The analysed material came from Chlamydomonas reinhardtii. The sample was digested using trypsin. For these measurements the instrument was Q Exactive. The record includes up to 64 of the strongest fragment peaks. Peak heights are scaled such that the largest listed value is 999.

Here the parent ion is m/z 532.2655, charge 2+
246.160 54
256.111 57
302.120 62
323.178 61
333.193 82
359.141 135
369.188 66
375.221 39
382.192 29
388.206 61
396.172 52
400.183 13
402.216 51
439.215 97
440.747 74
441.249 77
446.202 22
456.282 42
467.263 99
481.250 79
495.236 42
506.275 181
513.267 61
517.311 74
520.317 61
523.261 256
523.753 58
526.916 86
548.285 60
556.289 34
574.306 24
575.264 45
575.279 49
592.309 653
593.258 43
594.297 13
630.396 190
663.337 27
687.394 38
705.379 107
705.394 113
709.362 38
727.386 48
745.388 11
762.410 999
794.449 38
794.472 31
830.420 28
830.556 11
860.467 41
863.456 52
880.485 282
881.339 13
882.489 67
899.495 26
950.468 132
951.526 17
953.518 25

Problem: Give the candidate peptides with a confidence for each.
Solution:
  (ac)-AGMGLSTGTAR (secure)

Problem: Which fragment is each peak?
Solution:
* 246.160 = y2
* 592.309 = y6
* 705.394 = y7
* 762.410 = y8
* 950.468 = y10
* 302.120 = b3
* 359.141 = b4
* 574.306 = y6-H2O
* 575.279 = y6-NH3
* 687.394 = y7-H2O
* 745.388 = y8-NH3
* 523.261 = prec-H2O²⁺
* 523.753 = prec-NH3²⁺
Likely also present: LASYLDKVR, charge 2, m/z 532.81; its peaks: y4 517.311, y5 630.396, b6 663.337, y8 951.526